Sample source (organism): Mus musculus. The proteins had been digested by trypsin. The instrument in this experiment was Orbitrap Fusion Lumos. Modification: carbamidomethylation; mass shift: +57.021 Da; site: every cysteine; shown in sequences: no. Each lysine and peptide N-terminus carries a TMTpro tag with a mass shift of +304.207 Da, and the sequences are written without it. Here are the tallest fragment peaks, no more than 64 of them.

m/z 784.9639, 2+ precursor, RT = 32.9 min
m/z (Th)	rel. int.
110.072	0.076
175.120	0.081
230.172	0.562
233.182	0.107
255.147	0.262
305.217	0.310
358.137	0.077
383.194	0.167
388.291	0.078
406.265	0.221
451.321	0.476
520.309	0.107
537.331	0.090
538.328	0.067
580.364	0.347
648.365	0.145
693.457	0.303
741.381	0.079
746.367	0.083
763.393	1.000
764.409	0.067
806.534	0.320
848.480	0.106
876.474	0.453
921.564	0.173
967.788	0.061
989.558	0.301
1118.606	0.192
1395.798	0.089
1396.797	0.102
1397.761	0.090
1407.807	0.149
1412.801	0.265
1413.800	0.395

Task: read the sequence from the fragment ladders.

Since the precursor at m/z 784.9639 has charge 2+, its neutral mass is 1567.913 Da.

The y series is read from the C-terminus and starts from water plus a proton (19.018):
y1 451.321: +432.303 = K(+304.21)
y2 580.364: +129.043 = E
y3 693.457: +113.093 = L/I
y4 806.534: +113.077 = L/I
y5 921.564: +115.030 = D
What remains between the final y ion and the whole peptide (MH+)? 647.36 = an unread stretch

b ladder, read from the N-terminal end, beginning with a proton (1.007):
b1 406.265: +405.258 = T with the terminal +304.21
b2 520.309: +114.044 = N
b3 648.365: +128.056 = Q
b4 763.393: +115.028 = D
b5 876.474: +113.081 = L/I
b6 989.558: +113.084 = L/I
b7 1118.606: +129.048 = E
The last b ion falls 432.30 short of MH+ minus water, which corresponds to K(+304.21)

matched_peptide = TNQDLLEK; calculated_mass = 1567.907 Da. These steps cannot tell L from I.

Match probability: 99%
Peak identities: tag ion 305.22, internal NQD 358.14, b1 406.27, y1 451.32, b2 520.31, y2 580.36, b3 648.37, y3 693.46, b4-NH3 746.37, b4 763.39, y4 806.53, a5 848.48, b5 876.47, y5 921.56, b6 989.56, b7 1118.61